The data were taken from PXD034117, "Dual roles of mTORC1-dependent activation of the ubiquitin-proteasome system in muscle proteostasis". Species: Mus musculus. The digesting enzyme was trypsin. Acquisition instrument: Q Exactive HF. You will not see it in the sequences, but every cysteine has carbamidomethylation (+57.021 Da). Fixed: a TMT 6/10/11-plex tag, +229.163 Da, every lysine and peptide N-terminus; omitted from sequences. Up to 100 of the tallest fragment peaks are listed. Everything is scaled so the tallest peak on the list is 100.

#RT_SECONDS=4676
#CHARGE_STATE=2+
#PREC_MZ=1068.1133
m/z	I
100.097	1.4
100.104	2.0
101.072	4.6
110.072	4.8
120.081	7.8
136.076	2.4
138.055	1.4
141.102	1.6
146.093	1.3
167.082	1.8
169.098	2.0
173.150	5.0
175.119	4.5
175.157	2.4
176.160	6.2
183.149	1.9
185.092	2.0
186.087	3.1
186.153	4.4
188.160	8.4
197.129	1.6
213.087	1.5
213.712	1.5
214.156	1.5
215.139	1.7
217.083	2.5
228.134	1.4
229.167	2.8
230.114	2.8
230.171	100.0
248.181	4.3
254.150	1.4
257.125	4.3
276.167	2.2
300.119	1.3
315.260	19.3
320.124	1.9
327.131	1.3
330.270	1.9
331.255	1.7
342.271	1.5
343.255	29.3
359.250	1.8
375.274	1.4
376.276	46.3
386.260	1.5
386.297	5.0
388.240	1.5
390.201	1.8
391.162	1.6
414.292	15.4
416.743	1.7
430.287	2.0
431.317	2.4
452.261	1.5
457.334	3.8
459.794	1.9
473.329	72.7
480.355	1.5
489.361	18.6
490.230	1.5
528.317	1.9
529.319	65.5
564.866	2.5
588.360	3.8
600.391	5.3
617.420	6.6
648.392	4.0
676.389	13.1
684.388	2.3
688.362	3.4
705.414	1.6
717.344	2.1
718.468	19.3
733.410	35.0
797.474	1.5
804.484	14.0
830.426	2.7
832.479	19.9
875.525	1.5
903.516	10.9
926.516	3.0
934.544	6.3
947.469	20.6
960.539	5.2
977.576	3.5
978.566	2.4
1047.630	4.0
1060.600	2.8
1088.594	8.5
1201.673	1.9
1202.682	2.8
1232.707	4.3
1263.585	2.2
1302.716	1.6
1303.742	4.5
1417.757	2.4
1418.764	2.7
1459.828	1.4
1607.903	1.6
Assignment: LADFGVAGQLTDTQIK, 99%
Modified residues: only the fixed ones; Calculated monoisotopic mass: 2134.2040 Da; Cleavages seen: 14 of 15; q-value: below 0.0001
Interpreted peaks:
- imm. Q, 101.072
- imm. F, 120.081
- int GQ, 186.087
- int LT-H2O, 197.129
- int LT, 215.139
- int TD, 217.083
- int GVA, 228.134
- int TQ, 230.114
- tag ion, 230.171
- int AGQ, 257.125
- a1, 315.260
- int DFG, 320.124
- b1, 343.255
- y1-NH3, 359.250
- y1, 376.276
- a2, 386.297
- int ADFG, 391.162
- b2, 414.292
- y2, 489.361
- b3, 529.319
- y3-NH3, 600.391
- y3, 617.420
- a4, 648.392
- b4, 676.389
- a5, 705.414
- y4, 718.468
- b5, 733.410
- a6, 804.484
- b6, 832.479
- a7, 875.525
- b7, 903.516
- y6, 934.544
- b8, 960.539
- y7, 1047.630
- a9, 1060.600
- b9, 1088.594
- b10, 1201.673
- b10 isotope, 1202.682
- y9, 1232.707
- y10, 1303.742
- b12, 1417.757
- b12 isotope, 1418.764
- y12, 1459.828